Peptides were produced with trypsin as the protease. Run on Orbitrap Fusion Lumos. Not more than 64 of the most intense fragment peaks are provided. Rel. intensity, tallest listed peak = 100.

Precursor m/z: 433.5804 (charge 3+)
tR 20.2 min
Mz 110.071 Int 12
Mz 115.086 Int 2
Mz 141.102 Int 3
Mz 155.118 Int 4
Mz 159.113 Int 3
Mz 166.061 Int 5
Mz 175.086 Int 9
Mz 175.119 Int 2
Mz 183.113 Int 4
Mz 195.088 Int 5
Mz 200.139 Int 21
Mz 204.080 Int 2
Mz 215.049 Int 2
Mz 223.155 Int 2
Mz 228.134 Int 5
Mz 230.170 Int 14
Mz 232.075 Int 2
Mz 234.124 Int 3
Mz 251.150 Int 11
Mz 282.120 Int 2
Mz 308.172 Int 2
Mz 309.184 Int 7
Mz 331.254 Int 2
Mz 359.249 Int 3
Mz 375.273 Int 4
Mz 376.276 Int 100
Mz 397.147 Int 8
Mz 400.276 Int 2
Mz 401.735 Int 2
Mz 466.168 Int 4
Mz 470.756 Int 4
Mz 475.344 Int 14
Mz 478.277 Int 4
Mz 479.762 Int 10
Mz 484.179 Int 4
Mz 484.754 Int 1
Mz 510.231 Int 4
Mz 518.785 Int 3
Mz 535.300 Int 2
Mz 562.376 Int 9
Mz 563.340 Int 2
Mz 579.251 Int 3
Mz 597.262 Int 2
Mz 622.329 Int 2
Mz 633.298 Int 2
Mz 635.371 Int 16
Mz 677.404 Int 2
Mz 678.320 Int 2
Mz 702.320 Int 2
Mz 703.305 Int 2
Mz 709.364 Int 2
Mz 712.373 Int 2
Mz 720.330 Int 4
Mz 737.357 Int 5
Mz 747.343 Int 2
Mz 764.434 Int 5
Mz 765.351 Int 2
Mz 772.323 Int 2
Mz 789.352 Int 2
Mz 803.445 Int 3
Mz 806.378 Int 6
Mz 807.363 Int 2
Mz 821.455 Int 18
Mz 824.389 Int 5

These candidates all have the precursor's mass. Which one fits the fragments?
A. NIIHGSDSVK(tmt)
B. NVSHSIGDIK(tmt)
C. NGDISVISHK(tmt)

A, namely NIIHGSDSVK(tmt). Matching b and y ions: 13 for A, 1 for B and 1 for C.

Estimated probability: 0.99
Fragment matches: 110.071 -> Imm-H, 195.088 -> int(HG), 200.139 -> a2, 223.155 -> int(IH-CO), 228.134 -> b2, 230.170 -> tag ion, 251.150 -> int(IH), 282.120 -> int(HGS), 308.172 -> int(IHG), 359.249 -> y1-NH3, 376.276 -> y1, 397.147 -> int(HGSD), 470.756 -> y7-H2O++, 475.344 -> y2, 478.277 -> b4, 479.762 -> y7++, 535.300 -> b5, 562.376 -> y3, 622.329 -> b6, 677.404 -> y4, 709.364 -> a7, 720.330 -> b7-NH3, 737.357 -> b7, 764.434 -> y5, 803.445 -> y6-H2O, 806.378 -> b8-H2O, 807.363 -> b8-NH3, 821.455 -> y6, 824.389 -> b8